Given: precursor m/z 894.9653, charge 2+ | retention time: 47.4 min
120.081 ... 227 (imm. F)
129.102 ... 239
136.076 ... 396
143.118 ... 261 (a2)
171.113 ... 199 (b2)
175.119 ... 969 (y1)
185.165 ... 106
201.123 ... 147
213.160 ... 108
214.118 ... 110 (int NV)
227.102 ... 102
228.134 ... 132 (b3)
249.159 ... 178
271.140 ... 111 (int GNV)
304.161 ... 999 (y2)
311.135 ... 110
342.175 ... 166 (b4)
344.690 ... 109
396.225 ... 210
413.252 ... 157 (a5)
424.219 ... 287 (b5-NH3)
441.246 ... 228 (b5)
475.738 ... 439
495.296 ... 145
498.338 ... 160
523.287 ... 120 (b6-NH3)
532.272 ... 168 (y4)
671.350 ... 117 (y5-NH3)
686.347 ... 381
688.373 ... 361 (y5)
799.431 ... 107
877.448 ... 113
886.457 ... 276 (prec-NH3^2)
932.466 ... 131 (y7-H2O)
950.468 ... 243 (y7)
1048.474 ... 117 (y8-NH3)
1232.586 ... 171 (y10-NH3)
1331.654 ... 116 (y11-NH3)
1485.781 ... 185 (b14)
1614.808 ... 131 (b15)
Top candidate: GLGNVVALDFDRVEER
Probability: 99%
Monoisotopic mass: 1787.9166 Da; Precursor error: -0.3 ppm; Matched intensity: 66%; Cleavages seen: 9 of 15; Protein match: Low-density lipoprotein receptor-related protein 2 (Lrp2, A2ARV4); Species: Mus musculus; Neutral mass: 1787.916 Da; Residues whose order the peaks leave open: G1-L2, V6-D9, F10-D11, V13-E14

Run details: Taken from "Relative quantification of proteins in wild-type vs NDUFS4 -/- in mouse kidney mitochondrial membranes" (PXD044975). The sample was obtained from Mus musculus. Conditions of this sample: material: kidney mitochondrial membranes; genotype: wild type; health: healthy; time: age 4-5 weeks. The protease used was trypsin. Fragmentation by HCD; spectra measured on Q Exactive HF.